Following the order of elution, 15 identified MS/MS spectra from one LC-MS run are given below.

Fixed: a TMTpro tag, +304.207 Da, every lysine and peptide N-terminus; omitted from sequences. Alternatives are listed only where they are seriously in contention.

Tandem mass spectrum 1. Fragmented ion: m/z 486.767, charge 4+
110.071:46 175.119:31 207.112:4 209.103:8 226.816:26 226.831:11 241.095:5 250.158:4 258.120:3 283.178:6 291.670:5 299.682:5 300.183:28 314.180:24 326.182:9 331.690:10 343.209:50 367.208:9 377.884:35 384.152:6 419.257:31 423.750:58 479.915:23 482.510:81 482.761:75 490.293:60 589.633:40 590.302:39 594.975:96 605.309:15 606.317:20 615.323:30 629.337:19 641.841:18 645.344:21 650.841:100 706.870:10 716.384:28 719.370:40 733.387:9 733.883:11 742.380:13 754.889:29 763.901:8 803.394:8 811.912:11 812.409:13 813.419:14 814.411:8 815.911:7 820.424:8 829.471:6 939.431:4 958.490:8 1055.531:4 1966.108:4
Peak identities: 110.071 H immonium; 175.119 y1; 209.103 internal AH; 250.158 y4²⁺; 314.180 b3²⁺; 326.182 y3-NH3; 331.690 y5²⁺; 343.209 y3; 367.208 y6²⁺; 377.884 y9³⁺; 419.257 b1; 423.750 y7²⁺; 482.510 p-NH3⁴⁺; 482.761 p-NH3⁴⁺ 13C; 490.293 b2; 615.323 y10-NH3²⁺; 641.841 b9²⁺; 645.344 y5-NH3; 650.841 y11-NH3²⁺; 716.384 y6-NH3; 719.370 y12-NH3²⁺; 754.889 y13-NH3²⁺; 813.419 b5; 829.471 y7-NH3
Top candidate: NAHADREIAYRPAR - high, 99%
Theoretical neutral mass: 1943.0410 Da; Bond coverage: 10 of 13

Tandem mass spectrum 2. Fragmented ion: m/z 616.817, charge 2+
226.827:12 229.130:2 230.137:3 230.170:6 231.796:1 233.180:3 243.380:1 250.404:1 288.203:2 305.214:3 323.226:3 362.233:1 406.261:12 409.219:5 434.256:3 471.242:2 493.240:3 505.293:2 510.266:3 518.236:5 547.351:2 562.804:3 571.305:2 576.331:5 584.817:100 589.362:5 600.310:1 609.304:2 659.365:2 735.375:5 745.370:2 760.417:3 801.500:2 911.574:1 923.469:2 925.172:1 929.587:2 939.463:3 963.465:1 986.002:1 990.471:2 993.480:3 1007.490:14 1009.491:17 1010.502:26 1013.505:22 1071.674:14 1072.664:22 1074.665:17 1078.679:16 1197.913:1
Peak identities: 229.130 y2-NH3; 305.214 tag ion; 406.261 a1; 409.219 y3; 434.256 b1; 493.240 y4-NH3; 505.293 b2; 510.266 y4; 576.331 b3; 584.817 p-CH4SO²⁺; 659.365 b4-CH4SO; 735.375 y7-CH4SO; 760.417 b5-CH4SO
Top candidate: EAAM[Oxidation]TYAR - fairly high, 90%
Theoretical neutral mass: 1231.6192 Da; Bond coverage: 5 of 7

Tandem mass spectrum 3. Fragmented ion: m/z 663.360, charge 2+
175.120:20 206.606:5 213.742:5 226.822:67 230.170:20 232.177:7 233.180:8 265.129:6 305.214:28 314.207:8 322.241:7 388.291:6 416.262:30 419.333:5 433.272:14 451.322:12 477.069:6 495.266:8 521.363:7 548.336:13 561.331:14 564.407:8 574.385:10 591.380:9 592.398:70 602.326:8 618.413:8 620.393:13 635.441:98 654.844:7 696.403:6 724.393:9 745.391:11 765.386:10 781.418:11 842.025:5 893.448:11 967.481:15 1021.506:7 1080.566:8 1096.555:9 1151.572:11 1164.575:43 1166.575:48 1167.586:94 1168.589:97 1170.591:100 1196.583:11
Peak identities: 175.120 y1; 305.214 tag ion; 416.262 y4; 433.272 b1; 561.331 b2; 602.326 y6; 654.844 p-NH3²⁺; 696.403 a3; 724.393 b3; 765.386 y7; 781.418 b4; 893.448 y8; 967.481 b6; 1080.566 b7
Top candidate: QQYGEGLAR - high, 99%
Theoretical neutral mass: 1324.7060 Da; Bond coverage: 8 of 8

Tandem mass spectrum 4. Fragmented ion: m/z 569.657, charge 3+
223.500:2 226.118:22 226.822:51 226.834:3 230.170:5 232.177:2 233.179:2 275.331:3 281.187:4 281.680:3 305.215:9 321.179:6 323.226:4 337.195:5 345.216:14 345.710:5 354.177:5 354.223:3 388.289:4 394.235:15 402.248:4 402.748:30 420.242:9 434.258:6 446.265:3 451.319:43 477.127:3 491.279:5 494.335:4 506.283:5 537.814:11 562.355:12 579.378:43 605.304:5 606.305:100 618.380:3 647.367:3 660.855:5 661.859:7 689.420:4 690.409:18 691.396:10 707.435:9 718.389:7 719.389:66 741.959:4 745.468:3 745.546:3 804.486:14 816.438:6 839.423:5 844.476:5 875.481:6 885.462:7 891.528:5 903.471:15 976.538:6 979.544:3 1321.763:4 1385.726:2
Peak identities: 226.118 internal PQ; 281.680 y2-NH3²⁺; 305.215 tag ion; 345.710 y3-NH3²⁺; 354.177 internal PQQ; 354.223 y3²⁺; 394.235 y4-NH3²⁺; 402.748 y4²⁺; 420.242 b1; 446.265 y5²⁺; 451.319 y1; 491.279 b2; 562.355 y2-NH3; 579.378 y2; 606.305 b3; 690.409 y3-NH3; 691.396 a4; 707.435 y3; 719.389 b4; 804.486 y4; 816.438 b5; 875.481 a6; 885.462 b6-H2O; 891.528 y5; 903.471 b6
Top candidate: DADLPSPQQK - high, 99%
Theoretical neutral mass: 1705.9496 Da; Bond coverage: 9 of 9

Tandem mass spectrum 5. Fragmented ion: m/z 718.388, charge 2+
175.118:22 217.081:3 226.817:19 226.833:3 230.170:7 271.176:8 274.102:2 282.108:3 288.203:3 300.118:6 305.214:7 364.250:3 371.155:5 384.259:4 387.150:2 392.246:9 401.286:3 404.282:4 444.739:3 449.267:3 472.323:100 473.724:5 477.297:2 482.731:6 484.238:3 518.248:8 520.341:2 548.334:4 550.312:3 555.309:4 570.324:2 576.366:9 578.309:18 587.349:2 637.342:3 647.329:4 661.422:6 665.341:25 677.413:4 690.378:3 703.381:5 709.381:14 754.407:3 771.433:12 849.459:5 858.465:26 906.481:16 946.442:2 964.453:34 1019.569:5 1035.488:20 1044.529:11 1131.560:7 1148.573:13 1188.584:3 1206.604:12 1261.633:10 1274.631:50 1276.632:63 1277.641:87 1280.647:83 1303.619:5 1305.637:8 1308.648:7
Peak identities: 175.118 y1; 217.081 internal ES; 271.176 y2-NH3; 274.102 internal GES; 282.108 internal PSD-H2O; 288.203 y2; 300.118 internal PSD; 305.214 tag ion; 364.250 a1; 371.155 internal GESP; 384.259 y3-NH3; 387.150 internal SPSD; 392.246 b1; 401.286 y3; 449.267 b2; 472.323 y4; 484.238 internal PSDAL; 550.312 a3; 570.324 y5-NH3; 578.309 b3; 587.349 y5; 637.342 a4; 647.329 b4-H2O; 665.341 b4; 709.381 p-H2O²⁺; 754.407 y7-NH3; 771.433 y7; 858.465 y8; 946.442 b7-H2O; 964.453 b7; 1035.488 b8; 1044.529 y10; 1148.573 b9
Top candidate: SGESPSDALLR - high, 99%
Theoretical neutral mass: 1434.7639 Da; Bond coverage: 9 of 10

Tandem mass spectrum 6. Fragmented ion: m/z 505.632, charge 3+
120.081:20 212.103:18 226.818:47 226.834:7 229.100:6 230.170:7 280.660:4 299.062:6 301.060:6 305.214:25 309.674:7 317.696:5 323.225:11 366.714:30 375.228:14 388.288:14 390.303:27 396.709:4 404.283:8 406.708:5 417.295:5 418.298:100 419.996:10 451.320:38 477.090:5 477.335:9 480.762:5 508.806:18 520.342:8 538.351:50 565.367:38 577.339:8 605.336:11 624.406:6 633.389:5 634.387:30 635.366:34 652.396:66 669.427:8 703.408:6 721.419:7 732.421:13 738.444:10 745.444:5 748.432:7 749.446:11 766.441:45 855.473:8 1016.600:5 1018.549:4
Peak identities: 120.081 F immonium; 212.103 internal NP; 305.214 tag ion; 317.696 y3-H2O²⁺; 366.714 y4-NH3²⁺; 375.228 y4²⁺; 390.303 a1; 418.298 b1; 451.320 y1; 520.342 y2-H2O; 538.351 y2; 565.367 b2; 624.406 a3; 634.387 b3-H2O; 635.366 y3-NH3; 652.396 b3; 732.421 y4-NH3; 738.444 a4; 748.432 b4-H2O; 749.446 y4; 766.441 b4
Top candidate: LFSNPNSK - high, 99%
Theoretical neutral mass: 1513.8750 Da; Bond coverage: 6 of 7

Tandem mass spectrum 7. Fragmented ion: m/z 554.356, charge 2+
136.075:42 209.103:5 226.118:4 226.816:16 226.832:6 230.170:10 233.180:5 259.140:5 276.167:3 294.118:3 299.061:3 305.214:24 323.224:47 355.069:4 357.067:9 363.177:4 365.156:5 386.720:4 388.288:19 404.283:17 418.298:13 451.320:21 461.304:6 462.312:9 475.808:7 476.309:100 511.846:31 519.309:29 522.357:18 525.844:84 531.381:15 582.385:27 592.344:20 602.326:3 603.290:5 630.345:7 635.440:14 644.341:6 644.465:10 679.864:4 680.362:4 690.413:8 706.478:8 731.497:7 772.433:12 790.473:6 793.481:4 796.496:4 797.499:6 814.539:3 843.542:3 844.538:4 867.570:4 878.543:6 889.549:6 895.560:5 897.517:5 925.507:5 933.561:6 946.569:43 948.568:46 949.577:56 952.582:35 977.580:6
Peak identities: 259.140 y2-NH3; 276.167 y2; 305.214 tag ion; 418.298 b1; 531.381 b2; 644.465 b3; 690.413 y6; 731.497 b4; 814.539 b5-H2O
Top candidate: LLLSTTR - fairly high, 90%
Theoretical neutral mass: 1106.6984 Da; Bond coverage: 5 of 6

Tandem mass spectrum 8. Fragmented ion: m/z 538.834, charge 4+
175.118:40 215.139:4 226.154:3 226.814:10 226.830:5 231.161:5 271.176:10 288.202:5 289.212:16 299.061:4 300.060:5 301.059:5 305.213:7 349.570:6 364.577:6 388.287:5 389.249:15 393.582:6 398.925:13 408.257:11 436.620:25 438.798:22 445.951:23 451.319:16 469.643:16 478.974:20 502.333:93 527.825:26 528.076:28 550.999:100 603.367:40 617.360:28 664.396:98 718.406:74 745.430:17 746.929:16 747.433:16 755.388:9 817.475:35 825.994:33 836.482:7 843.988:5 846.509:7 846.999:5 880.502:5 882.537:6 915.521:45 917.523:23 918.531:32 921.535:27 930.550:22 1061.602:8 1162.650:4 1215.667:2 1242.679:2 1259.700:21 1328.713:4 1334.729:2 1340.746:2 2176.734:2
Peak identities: 175.118 y1; 215.139 internal LT; 231.161 b1²⁺; 271.176 y2-NH3; 288.202 y2; 305.213 tag ion; 364.577 b4³⁺; 389.249 y3; 408.257 b5³⁺; 438.798 b2-NH3²⁺; 445.951 b6³⁺; 478.974 b7³⁺; 502.333 y4; 550.999 b9³⁺; 603.367 b5-NH3²⁺; 617.360 y5; 718.406 y6; 817.475 y7; 825.994 b9²⁺; 846.509 y12²⁺; 882.537 b10²⁺; 1061.602 y9; 1162.650 y10; 1242.679 y11-NH3; 1259.700 y11
Top candidate: RKPTMLVTDLTLR - high, 99%
Theoretical neutral mass: 2151.3059 Da; Bond coverage: 12 of 12

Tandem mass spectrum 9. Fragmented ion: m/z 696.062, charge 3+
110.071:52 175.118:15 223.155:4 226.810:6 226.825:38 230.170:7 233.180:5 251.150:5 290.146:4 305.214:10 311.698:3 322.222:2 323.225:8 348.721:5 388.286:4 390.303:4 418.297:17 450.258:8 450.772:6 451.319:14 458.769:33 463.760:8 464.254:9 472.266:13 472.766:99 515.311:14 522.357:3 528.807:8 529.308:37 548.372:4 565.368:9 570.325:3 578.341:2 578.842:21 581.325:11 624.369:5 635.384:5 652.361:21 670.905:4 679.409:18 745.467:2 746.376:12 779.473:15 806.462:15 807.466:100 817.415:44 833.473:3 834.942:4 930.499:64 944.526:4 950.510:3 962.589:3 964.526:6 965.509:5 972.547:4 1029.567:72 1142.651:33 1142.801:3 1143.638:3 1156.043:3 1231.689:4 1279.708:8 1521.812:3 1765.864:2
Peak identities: 110.071 H immonium; 175.118 y1; 223.155 internal HL-CO; 251.150 internal HL; 290.146 y2; 305.214 tag ion; 390.303 a1; 418.297 b1; 463.760 b6-H2O²⁺; 464.254 b6-NH3²⁺; 472.766 b6²⁺; 529.308 b7²⁺; 565.368 b2; 570.325 b8-NH3²⁺; 578.842 b8²⁺; 635.384 b9²⁺; 670.905 b10²⁺; 679.409 b4; 746.376 y6; 779.473 a5; 807.466 b5; 817.415 y7; 833.473 b13-H2O²⁺; 834.942 y15²⁺; 930.499 y8; 944.526 b6; 1029.567 y9; 1142.651 y10; 1279.708 y11; 1521.812 y14
Top candidate: LFGGQHLVIAQQSLDR - high, 99%
Theoretical neutral mass: 2085.1656 Da; Bond coverage: 11 of 15

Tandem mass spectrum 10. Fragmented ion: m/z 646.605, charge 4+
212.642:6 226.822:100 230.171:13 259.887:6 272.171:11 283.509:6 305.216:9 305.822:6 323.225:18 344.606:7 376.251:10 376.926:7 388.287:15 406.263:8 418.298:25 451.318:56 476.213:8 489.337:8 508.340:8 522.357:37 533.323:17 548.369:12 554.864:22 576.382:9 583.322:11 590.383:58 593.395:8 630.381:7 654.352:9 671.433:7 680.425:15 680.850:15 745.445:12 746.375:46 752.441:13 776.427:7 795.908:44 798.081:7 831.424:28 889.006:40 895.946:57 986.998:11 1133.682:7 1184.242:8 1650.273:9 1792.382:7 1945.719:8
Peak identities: 305.216 tag ion; 376.251 b1; 451.318 y1; 522.357 y2; 593.395 y3; 680.425 y4; 680.850 b9²⁺; 746.375 b10²⁺; 795.908 b11²⁺; 831.424 b12²⁺; 895.946 b13²⁺; 986.998 b15-H2O²⁺
Top candidate: AEQLAEREEMVAELSAAK - high, 99%
Theoretical neutral mass: 2582.3871 Da; Bond coverage: 10 of 17

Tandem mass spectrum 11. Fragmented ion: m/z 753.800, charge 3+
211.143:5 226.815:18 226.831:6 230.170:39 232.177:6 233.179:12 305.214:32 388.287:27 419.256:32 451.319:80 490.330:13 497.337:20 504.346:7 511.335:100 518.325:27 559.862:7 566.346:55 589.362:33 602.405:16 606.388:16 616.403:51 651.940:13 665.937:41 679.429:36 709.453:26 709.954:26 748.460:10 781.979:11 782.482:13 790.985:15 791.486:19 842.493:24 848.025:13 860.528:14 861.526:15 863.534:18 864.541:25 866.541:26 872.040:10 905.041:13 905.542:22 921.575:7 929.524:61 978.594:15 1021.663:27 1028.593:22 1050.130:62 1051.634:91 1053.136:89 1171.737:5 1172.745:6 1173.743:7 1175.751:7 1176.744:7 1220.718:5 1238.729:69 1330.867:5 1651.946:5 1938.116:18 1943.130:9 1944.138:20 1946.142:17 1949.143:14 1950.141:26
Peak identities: 211.143 internal PL; 305.214 tag ion; 419.256 b1; 451.319 y1; 490.330 a2; 504.346 internal AK; 511.335 b4²⁺; 518.325 b2; 559.862 b5²⁺; 566.346 y2; 589.362 b3; 616.403 b6²⁺; 665.937 b7²⁺; 679.429 y3; 709.453 b8²⁺; 709.954 b8²⁺ 13C; 781.979 b9-H2O²⁺; 782.482 b9-H2O²⁺ 13C; 790.985 b9²⁺; 791.486 b9²⁺ 13C; 842.493 y4; 905.041 b11²⁺; 905.542 b11²⁺ 13C; 929.524 y5; 1021.663 b4; 1028.593 y6; 1220.718 y8-H2O; 1238.729 y8; 1330.867 b7
Top candidate: NVAKPLVSYIDK - high, 99%
Theoretical neutral mass: 2258.3820 Da; Bond coverage: 11 of 11

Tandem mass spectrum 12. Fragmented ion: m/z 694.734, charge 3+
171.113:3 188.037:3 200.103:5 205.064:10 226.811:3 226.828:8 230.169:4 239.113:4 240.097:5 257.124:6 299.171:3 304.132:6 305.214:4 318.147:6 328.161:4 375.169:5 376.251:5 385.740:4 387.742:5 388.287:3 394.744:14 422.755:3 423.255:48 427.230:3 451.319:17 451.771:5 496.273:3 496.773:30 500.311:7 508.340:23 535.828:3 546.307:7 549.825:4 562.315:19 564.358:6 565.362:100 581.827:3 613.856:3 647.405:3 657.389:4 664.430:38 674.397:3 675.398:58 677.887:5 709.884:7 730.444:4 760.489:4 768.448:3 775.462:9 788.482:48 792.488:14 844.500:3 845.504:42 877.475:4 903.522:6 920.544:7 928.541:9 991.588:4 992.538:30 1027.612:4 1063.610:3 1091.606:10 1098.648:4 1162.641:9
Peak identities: 171.113 internal IG; 200.103 internal AQ; 205.064 internal GM[Oxidation]; 257.124 internal QQ; 299.171 internal VAQ; 304.132 internal GM[Oxidation]V; 305.214 tag ion; 318.147 internal IGM[Oxidation]; 328.161 internal AQQ; 375.169 internal GM[Oxidation]VA; 376.251 b1; 427.230 internal VAQQ; 451.319 y1; 508.340 y2; 562.315 b3; 565.362 y3; 647.405 y4-NH3; 657.389 b4-H2O; 664.430 y4; 675.398 b4; 760.489 a5; 775.462 y5-NH3; 788.482 b5; 792.488 y5; 845.504 b6; 903.522 y6-NH3; 920.544 y6; 928.541 b7-CH4SO; 991.588 y7; 992.538 b7; 1027.612 b8-CH4SO; 1063.610 a8; 1091.606 b8; 1098.648 b9-CH4SO; 1162.641 b9
Top candidate: AGELIGM[Oxidation]VAQQVGGK - high, 99%
Theoretical neutral mass: 2081.1800 Da; Bond coverage: 13 of 14

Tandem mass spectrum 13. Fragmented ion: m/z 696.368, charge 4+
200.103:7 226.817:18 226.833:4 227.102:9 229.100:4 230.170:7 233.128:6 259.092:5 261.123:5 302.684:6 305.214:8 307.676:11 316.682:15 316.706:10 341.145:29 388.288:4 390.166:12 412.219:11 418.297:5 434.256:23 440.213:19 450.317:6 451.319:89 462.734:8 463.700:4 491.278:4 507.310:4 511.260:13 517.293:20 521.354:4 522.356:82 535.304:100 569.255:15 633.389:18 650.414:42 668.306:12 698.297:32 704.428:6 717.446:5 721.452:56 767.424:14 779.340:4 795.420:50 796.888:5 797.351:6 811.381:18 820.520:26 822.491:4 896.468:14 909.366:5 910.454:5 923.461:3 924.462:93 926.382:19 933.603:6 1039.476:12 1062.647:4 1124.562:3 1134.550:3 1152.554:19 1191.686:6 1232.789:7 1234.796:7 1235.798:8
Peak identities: 200.103 internal AQ; 227.102 internal EP; 229.100 internal PM; 233.128 internal PY-CO; 259.092 internal EE; 261.123 internal PY; 305.214 tag ion; 341.145 internal PEN; 390.166 internal PYE; 434.256 b1; 440.213 internal PENV; 451.319 y1; 507.310 a2; 517.293 b2-H2O; 522.356 y2; 535.304 b2; 569.255 internal PENVE; 633.389 y3-NH3; 650.414 y3; 668.306 internal PMPENV; 698.297 internal PENVEE; 704.428 y4-NH3; 721.452 y4; 767.424 y11²⁺; 795.420 b4; 820.520 y5; 896.468 a5; 924.462 b5; 933.603 y6; 1062.647 y7; 1124.562 a7; 1134.550 b7-H2O; 1152.554 b7; 1191.686 y8
Top candidate: ETPYEPMPENVEEIVAQAK - high, 99%
Theoretical neutral mass: 2781.4392 Da; Bond coverage: 14 of 18

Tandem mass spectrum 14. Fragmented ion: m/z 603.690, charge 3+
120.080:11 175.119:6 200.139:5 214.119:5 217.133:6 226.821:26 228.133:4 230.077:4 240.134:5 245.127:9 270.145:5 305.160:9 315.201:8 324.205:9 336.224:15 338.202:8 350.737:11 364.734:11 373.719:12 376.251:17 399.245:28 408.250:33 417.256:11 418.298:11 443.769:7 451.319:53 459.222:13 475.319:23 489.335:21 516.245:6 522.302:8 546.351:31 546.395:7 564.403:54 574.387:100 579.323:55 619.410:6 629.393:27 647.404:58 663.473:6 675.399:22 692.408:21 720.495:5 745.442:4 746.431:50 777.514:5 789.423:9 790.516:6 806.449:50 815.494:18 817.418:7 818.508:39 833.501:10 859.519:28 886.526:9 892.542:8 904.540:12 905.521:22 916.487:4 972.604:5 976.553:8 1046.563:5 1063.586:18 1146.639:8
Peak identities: 120.080 F immonium; 175.119 y1; 305.160 y2-NH3; 376.251 b1; 489.335 b2; 522.302 y4; 546.351 b3; 579.323 y5; 619.410 a4; 629.393 b4-H2O; 647.404 b4; 692.408 y6; 789.423 y7-NH3; 806.449 y7; 815.494 b6-H2O; 833.501 b6; 886.526 b7-H2O; 904.540 b7; 905.521 y8; 976.553 y9; 1046.563 y10-NH3; 1063.586 y10
Top candidate: AIGTVSAVNIGSIFR - high, 99%
Theoretical neutral mass: 1808.0481 Da; Bond coverage: 12 of 14
Probably co-isolated: IGVPFVDGGVIK [z=3] - 451.319 y1; 475.319 b2; 564.403 y2; 574.387 b3; 663.473 y3; 720.495 y4; 777.514 y5; 818.508 b5; 892.542 y6; 1146.639 b9

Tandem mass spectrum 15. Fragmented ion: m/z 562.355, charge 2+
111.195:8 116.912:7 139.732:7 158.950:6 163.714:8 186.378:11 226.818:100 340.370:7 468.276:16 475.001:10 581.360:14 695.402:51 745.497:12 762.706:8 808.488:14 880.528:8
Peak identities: 468.276 b1; 581.360 b2; 695.402 b3; 808.488 b4
Top candidate: YINLALL - fairly high, 90%
Theoretical neutral mass: 1122.6973 Da; Bond coverage: 4 of 6

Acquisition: Proteins were subjected to digestion with trypsin. Analysis was carried out on Orbitrap Fusion Lumos.